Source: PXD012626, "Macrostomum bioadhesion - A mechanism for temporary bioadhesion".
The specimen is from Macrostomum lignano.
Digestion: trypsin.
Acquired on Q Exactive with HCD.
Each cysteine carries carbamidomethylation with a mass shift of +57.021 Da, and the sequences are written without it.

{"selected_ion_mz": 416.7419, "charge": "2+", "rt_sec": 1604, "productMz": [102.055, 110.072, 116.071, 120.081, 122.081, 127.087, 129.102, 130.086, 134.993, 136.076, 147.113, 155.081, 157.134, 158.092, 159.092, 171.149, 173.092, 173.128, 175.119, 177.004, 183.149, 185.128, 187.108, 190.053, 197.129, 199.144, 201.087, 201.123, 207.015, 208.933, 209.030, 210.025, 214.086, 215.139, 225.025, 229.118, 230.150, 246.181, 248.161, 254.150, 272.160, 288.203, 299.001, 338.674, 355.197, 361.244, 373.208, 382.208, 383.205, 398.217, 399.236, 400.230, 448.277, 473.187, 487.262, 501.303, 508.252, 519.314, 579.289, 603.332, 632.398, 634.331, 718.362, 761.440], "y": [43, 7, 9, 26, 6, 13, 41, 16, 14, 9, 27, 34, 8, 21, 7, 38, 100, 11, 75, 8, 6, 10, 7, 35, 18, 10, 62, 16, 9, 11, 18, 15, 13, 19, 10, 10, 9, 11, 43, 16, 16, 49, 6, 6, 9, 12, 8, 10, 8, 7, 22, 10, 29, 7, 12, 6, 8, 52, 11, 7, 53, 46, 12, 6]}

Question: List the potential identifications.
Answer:
1) AEIASLTK (confidence 0.99)

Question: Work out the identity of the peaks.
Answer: 147.11 y(1), 248.16 y(2), 361.24 y(3), 448.28 y(4), 519.31 y(5), 632.40 y(6), 761.44 y(7), 201.09 b(2), 129.10 y(1)-H2O, 130.09 y(1)-NH3, 230.15 y(2)-H2O, 501.30 y(5)-H2O, 173.09 a(2), 254.15 int IAS-H2O, 272.16 int IAS, 373.21 int ASLT, 102.06 immonium E

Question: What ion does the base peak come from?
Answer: The ion at m/z 173.092 is a(2), corresponding to the first 2 residues (AE), charge 1+, minus CO.

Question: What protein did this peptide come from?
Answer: SH3 domain-containing protein (A0A1I8HZC2), residues 240 to 247; the same sequence is also encoded elsewhere (other genes: 4).